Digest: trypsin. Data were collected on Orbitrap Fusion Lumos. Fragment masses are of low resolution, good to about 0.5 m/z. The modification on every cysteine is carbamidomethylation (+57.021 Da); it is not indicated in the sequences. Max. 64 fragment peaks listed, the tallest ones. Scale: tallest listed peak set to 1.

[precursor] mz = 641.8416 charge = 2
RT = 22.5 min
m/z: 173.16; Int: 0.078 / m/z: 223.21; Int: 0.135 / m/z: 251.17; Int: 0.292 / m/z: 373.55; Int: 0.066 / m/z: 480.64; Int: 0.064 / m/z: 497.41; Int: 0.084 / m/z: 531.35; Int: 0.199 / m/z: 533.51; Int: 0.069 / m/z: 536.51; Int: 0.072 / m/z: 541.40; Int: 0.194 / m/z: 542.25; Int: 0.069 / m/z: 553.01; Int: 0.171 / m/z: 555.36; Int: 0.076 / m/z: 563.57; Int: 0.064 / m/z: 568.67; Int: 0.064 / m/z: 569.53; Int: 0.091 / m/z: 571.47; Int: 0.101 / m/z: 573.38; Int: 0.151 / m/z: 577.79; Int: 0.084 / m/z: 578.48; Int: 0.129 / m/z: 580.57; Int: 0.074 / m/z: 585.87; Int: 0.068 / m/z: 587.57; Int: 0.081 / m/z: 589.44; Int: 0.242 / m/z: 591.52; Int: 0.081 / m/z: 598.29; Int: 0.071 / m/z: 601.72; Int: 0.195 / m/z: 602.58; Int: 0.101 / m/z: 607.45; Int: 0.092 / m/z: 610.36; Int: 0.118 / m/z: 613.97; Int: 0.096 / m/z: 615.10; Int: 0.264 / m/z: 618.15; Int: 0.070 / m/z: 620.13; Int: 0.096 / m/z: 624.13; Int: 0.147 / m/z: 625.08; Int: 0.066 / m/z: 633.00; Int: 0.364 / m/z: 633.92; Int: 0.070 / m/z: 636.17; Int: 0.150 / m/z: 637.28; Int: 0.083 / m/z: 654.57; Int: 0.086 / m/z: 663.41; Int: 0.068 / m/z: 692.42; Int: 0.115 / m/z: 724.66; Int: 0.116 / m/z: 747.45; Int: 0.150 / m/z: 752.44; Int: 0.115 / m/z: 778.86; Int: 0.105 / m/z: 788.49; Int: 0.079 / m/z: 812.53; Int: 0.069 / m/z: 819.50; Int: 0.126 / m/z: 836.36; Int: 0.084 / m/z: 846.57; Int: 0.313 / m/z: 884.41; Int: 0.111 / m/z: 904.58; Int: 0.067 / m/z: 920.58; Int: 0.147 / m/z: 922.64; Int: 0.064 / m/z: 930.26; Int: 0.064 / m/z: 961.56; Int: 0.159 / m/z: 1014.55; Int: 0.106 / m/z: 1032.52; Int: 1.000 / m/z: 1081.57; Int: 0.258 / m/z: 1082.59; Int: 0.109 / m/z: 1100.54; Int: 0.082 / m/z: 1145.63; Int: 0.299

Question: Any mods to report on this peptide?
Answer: None to report.

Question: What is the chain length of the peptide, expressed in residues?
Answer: Its length is 11 residues.

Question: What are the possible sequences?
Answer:
- HLADVTDERVK (secure)

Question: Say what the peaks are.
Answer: 223.21 = a2 | 251.17 = b2 | 531.35 = y4 | 536.51 = b5 | 573.38 = y10²⁺ | 633.00 = precursor-H2O²⁺ | 747.45 = y6 | 752.44 = b7 | 846.57 = y7 | 961.56 = y8 | 1014.55 = y9-H2O | 1032.52 = y9 | 1145.63 = y10

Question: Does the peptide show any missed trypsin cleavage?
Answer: 1, after R9.

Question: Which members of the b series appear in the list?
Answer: b2, b5 and b7.

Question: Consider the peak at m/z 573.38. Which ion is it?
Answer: You are looking at y10²⁺ at m/z 573.38, which corresponds to the last 10 residues (LADVTDERVK), charge 2+.

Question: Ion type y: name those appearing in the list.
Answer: y4, y6, y7, y8, y9 and y10.